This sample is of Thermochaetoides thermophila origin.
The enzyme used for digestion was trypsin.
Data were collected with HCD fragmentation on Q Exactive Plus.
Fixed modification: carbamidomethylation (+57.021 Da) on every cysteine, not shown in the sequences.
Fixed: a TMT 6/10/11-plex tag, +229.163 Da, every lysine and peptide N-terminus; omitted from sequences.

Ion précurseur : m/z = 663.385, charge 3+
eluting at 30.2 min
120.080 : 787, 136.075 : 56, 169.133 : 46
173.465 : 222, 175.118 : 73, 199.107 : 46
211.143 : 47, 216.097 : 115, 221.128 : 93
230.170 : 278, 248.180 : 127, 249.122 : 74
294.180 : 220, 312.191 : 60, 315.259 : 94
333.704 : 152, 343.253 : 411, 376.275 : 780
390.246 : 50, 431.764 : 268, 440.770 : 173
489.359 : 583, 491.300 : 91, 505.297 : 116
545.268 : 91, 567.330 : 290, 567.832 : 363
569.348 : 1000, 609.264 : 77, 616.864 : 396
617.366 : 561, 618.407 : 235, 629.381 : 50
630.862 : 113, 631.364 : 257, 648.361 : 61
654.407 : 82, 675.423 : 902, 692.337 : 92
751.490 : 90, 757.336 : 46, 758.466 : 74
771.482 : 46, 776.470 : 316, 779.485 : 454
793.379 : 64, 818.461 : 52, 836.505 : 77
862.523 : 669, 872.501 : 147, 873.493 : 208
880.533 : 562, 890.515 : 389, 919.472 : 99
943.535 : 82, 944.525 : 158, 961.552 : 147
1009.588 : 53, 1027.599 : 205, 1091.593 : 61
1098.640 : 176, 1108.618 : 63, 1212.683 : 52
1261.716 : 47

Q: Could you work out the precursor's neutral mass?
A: Taking the proton mass 1.00728 off the m/z and then multiplying by 3 gives 1987.133 Da.

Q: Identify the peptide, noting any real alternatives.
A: IPEPLTFANTGELK
Est. probability: 0.99
Runners-up: -

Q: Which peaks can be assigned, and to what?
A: 569.348 is b3 | 675.423 is y4 | 120.080 is F immonium | 376.275 is y1 | 862.523 is b6-H2O | 489.359 is y2 | 880.533 is b6 | 779.485 is b5 | 343.253 is b1 | 890.515 is y6 | 776.470 is y5 | 230.170 is tag ion | 618.407 is y3 | 294.180 is int. PLT-H2O | 873.493 is y6-NH3 | 1027.599 is b7 | 1098.640 is b8 | 944.525 is y7-NH3 | 872.501 is y6-H2O | 961.552 is y7 | 216.097 is int. NT | 315.259 is a1 | 221.128 is int. TF-CO | 751.490 is a5 | 943.535 is y7-H2O | 249.122 is int. TF | 758.466 is y5-H2O | 1108.618 is y8 | 1091.593 is y8-NH3 | 312.191 is int. PLT | 1009.588 is b7-H2O | 1212.683 is b9 | 211.143 is int. PL